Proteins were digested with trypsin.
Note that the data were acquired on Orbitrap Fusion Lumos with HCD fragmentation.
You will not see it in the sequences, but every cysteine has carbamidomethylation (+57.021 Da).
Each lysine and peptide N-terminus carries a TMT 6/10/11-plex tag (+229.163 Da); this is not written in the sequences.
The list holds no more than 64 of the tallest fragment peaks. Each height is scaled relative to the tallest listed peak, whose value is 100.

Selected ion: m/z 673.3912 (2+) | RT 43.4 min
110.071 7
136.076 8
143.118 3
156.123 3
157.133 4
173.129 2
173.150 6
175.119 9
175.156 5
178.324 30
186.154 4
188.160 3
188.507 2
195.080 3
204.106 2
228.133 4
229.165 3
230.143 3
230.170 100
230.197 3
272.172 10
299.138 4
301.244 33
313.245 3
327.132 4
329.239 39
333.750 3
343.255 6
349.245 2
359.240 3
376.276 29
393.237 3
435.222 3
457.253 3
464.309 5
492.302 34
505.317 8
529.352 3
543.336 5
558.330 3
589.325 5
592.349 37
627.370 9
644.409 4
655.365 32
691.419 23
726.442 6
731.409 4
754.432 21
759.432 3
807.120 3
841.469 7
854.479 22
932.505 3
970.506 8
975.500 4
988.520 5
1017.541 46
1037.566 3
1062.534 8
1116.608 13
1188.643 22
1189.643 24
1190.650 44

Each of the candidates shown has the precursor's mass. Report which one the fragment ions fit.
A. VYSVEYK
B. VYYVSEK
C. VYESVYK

VYYVSEK, listed as B.

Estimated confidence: 0.99
Fragment matches:
mz,ion
136.076,imm. Y
230.170,intact tag
299.138,YY-CO internal
301.244,a1
327.132,YY internal
329.239,b1
376.276,y1
464.309,a2
492.302,b2
505.317,y2
592.349,y3
627.370,a3
655.365,b3
691.419,y4
726.442,a4
754.432,b4
841.469,b5
854.479,y5
970.506,b6
1017.541,y6